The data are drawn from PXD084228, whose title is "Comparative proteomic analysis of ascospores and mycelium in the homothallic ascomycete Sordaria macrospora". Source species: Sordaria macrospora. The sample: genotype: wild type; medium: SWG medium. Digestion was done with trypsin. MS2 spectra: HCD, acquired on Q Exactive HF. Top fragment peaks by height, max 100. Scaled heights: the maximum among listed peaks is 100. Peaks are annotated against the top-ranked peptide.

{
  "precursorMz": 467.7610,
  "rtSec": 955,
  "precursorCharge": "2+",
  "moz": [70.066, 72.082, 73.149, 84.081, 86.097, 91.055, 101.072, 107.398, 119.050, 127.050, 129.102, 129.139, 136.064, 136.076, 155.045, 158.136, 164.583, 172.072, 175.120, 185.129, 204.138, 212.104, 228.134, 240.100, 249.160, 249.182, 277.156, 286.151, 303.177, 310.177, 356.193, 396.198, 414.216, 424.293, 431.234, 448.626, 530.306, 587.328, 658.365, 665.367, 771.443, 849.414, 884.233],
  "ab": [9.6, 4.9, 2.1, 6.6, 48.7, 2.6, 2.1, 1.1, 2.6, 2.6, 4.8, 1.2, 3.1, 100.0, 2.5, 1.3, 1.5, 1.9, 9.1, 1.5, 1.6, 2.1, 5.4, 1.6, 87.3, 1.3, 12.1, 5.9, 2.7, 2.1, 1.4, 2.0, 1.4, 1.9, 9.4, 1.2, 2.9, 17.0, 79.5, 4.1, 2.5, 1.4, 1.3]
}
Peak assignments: 175.120: y1 +R; 303.177: y2 +Q; 431.234: y3 +Q; 530.306: y4 +V; 587.328: y5 +G; 658.365: y6 +A; 771.443: y7 +I; 277.156: b2 +YI; 286.151: y2-NH3; 414.216: y3-NH3; 249.160: a2; 185.129: int(IA); 228.134: int(VQ); 356.193: int(VQQ); 72.082: Imm-V; 86.097: Imm-L/I; 101.072: Imm-Q; 136.076: Imm-Y
Interpretation: YIAGVQQR
Assignment confidence: 0.99
Other contenders: none found
Monoisotopic mass: 933.5032 Da | Mass error: +4.5 ppm | Bonds covered: 7 of 7 | Organism: Sordaria macrospora | Neutral mass: 933.507 Da | Order taken from the database: none